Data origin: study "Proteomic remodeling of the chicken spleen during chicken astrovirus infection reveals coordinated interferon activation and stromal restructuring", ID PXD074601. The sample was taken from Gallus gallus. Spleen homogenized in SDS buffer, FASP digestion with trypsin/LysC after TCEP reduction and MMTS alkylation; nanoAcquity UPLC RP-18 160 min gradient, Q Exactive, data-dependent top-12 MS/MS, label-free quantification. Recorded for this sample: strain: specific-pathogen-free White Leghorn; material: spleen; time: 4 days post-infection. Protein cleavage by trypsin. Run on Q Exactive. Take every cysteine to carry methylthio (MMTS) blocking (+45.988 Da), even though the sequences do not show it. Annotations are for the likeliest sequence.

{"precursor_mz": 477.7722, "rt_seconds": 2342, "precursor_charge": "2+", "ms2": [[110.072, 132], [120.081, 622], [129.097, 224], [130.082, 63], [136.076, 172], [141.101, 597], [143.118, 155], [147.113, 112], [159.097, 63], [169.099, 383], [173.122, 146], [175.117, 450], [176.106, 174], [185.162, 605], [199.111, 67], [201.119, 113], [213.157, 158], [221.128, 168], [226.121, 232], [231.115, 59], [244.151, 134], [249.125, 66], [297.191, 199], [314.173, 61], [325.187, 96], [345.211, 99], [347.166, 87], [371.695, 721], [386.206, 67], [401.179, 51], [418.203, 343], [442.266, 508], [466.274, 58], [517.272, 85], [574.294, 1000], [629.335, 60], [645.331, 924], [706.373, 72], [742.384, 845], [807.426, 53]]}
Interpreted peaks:
m/z 175.12: y1+
m/z 347.17: y3+
m/z 418.20: y4+
m/z 517.27: y5+
m/z 574.29: y6+
m/z 645.33: y7+
m/z 742.38: y8+
m/z 371.70: y8++
m/z 213.16: b2+
m/z 401.18: y4-NH3+
m/z 185.16: a2+
m/z 325.19: int(VPAG)
Candidates, best first:
1) LVPAGVAGDR, high, 99%
PTMs: none
Calculated mass: 953.5294 Da
Precursor error: +0.4 ppm
Cleavages seen: 7 of 9
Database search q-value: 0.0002
Protein match: Eukaryotic translation initiation factor 3 subunit J (EIF3J, Q5ZKA4)
Taxon: Gallus gallus
Measured neutral mass: 953.530 Da
Order not fixed by the main ion series: L1-V2, G8-D9